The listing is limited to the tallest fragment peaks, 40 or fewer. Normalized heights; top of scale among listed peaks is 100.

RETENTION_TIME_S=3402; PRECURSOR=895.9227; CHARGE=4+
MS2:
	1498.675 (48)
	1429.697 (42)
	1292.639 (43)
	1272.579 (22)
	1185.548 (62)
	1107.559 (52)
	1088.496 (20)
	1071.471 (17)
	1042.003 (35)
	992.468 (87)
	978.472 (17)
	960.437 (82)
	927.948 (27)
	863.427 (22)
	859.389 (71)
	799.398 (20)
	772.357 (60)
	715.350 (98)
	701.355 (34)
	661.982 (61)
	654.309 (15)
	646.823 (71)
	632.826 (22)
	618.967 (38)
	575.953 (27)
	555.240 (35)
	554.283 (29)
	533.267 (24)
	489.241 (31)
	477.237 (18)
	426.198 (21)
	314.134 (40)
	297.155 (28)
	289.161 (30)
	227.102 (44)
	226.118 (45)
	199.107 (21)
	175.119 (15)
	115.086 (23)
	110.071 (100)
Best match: (+304.21)-RSSEEVDGQHPAQEEVPESPQTSGPEAENR (prob. 0.99)
Modified residues: a TMTpro tag on the N-terminus
Chemical formula: C140[13C]7H231N43[15N]2O59
Theoretical neutral mass: 3579.6634 Da
Mass error: -0.5 ppm
Explained intensity: 88%
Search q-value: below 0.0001
Protein's organism: Homo sapiens
Peaks accounted for: {"175.119": "y1", "289.161": "y2", "489.241": "y4", "772.357": "y7", "859.389": "y8", "960.437": "y9", "1088.496": "y10", "1185.548": "y11", "1272.579": "y12", "1498.675": "y14", "1107.559": "b7", "554.283": "b7++", "1292.639": "b9", "646.823": "b9++", "1429.697": "b10", "477.237": "b10+++", "799.398": "b12++", "533.267": "b12+++", "863.427": "b13++", "575.953": "b13+++", "927.948": "b14++", "618.967": "b14+++", "992.468": "b15++", "661.982": "b15+++", "1042.003": "b16++", "1071.471": "y10-NH3", "199.107": "int PE-CO", "226.118": "int PQ", "227.102": "int PE", "297.155": "int PAQ", "314.134": "int PES", "426.198": "int PAQE", "555.240": "int PAQEE", "654.309": "int PAQEEV", "110.071": "imm. H"}

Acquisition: Derived from Homo sapiens. Peptides were produced with trypsin as the protease. Acquisition details: instrument Orbitrap Exploris 480, fragmentation HCD.